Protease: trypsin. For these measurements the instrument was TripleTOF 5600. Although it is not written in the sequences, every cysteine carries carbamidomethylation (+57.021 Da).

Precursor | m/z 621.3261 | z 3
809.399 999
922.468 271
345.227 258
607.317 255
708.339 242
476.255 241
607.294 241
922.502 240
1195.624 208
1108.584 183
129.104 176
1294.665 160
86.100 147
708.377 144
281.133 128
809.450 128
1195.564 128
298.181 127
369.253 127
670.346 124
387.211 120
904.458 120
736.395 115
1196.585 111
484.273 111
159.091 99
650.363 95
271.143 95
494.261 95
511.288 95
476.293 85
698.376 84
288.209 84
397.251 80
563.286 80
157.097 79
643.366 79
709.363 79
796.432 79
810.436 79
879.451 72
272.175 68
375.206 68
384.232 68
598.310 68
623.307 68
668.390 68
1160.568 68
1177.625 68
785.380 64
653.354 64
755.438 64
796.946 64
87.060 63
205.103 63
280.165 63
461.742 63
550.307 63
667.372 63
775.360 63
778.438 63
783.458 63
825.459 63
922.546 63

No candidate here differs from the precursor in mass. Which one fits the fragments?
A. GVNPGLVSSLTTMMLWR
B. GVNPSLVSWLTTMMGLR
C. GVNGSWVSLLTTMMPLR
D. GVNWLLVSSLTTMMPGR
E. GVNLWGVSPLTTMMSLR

Best fit: B
Matched b and y ion counts: 3 for A, 13 for B, 3 for C, 3 for D and 3 for E.

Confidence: 0.99
Peaks accounted for: 129.104: a2; 157.097: b2; 159.091: imm W; 271.143: b3; 345.227: y3; 461.742: y8(2+); 550.307: b6-H2O; 598.310: y10(2+); 607.294: y5; 650.363: b7-NH3; 667.372: b7; 708.339: y6; 736.395: b8-H2O; 796.432: y14(2+); 809.399: y7; 904.458: y8-H2O; 922.468: y8; 1108.584: y9; 1294.665: y11